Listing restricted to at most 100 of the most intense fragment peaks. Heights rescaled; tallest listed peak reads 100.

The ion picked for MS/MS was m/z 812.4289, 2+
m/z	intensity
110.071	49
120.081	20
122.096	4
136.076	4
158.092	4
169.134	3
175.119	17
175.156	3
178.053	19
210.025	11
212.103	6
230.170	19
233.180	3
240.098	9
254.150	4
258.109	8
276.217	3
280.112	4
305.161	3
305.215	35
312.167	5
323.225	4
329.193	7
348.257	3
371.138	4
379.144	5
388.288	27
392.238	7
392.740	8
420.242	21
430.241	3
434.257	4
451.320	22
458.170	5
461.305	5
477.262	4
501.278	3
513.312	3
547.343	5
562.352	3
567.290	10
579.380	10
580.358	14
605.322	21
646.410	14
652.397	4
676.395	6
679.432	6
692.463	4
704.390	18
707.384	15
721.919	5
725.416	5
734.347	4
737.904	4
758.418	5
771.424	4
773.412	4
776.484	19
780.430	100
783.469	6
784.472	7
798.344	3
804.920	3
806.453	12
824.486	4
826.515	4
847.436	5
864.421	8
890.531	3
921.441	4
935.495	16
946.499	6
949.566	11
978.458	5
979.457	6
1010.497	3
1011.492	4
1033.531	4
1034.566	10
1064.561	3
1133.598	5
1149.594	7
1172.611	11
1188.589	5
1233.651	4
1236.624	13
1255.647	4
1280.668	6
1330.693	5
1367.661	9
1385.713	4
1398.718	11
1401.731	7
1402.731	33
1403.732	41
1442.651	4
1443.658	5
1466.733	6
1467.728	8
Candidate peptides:
  [TMTpro]-M[Oxidation]GC[Carbamidomethyl]EIVIATPGR | 90%
PTMs: a TMTpro tag on the N-terminus, oxidation on M1 and carbamidomethylation on C3 | Chemical formula: C62[13C]7H119N17[15N]2O21S2 | Backbone bonds with an ion: 7 of 11 | Source protein: Probable ATP-dependent RNA helicase DDX23 (Ddx23, D3Z0M9) | Position in protein: 516-527 | Precursor neutral mass: 1622.843 Da | Residues the ladder does not order: G2-E4, I5-V6, P10-G11
Annotated peaks:
y1-17: 158.092
y1: 175.119
intact tag: 305.215
y3-17: 312.167
y3: 329.193
y4: 430.241
y5: 501.278
b4-64: 734.347
p-64(2+): 780.430
b4: 798.344
y8: 826.515
b5-64: 847.436
b6-64: 946.499
b6: 1010.497
b6+i: 1011.492
y11: 1172.611
Probable second peptide in the scan: [TMTpro]-EIVHIQAGQC[Carbamidomethyl]GNQIGAK[TMTpro]/3 at m/z 811.12, with y1 451.320, b2 547.343, y3 579.380, b3 646.410, y4 692.463, b4 783.469

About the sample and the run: Organisms in this study: Acyrthosiphon pisum and Mus musculus. Conditions of this sample: material: tissue membrane protein fraction (pooled TMT mix of six tissues); tmt channels: kidney, heart, brain, liver, brown adipose tissue, white adipose tissue (2 replicates each), tissue mixture; extract: SDC-ACE enriched de-palmitoylated peptides; method: TMTpro labelling, high pH RP fractionation, Orbitrap Exploris 480, HCD; fraction: high pH fraction 04. The protein sample was treated with trypsin for digestion. Fragmentation technique: HCD.